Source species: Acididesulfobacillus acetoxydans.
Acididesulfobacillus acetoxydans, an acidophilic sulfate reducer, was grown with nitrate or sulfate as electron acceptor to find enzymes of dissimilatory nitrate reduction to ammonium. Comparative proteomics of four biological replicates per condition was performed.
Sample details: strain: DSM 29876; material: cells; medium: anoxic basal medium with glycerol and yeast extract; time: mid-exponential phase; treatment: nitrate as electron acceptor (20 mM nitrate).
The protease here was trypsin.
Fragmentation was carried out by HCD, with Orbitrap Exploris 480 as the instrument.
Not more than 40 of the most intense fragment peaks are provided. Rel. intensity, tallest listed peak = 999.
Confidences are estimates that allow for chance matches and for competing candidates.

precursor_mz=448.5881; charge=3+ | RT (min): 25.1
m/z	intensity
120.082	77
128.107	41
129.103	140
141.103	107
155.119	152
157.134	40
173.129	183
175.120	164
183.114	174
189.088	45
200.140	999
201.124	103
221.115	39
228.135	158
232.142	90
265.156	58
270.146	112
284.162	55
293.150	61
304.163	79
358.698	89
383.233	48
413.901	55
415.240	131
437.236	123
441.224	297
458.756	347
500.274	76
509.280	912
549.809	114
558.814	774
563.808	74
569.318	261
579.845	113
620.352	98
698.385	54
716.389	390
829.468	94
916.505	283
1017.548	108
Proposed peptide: NIVTSLFKHER (confidence 99%)
Theoretical neutral mass: 1342.7357 Da | Share of listed intensity explained: 81% | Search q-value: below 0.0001 | Protein: Large ribosomal subunit protein bL17 (rplQ, A0A8S0W6V1) | Location: 19-29 | Neutral mass: 1342.742 Da
Peak assignments: 200.14 = a2 | 509.28 = y8++ | 558.81 = y9++ | 716.39 = y5 | 458.76 = y7++ | 441.22 = y3 | 916.51 = y7 | 569.32 = y4 | 173.13 = int(VT-CO) | 183.11 = int(VT-H2O) | 175.12 = y1 | 228.14 = b2 | 415.24 = y6++ | 549.81 = y9-H2O++ | 1017.55 = y8 | 201.12 = int(VT) | 829.47 = y6 | 358.70 = y5++ | 304.16 = y2 | 120.08 = immonium F | 500.27 = y8-H2O++ | 189.09 = int(TS) | 221.12 = y3++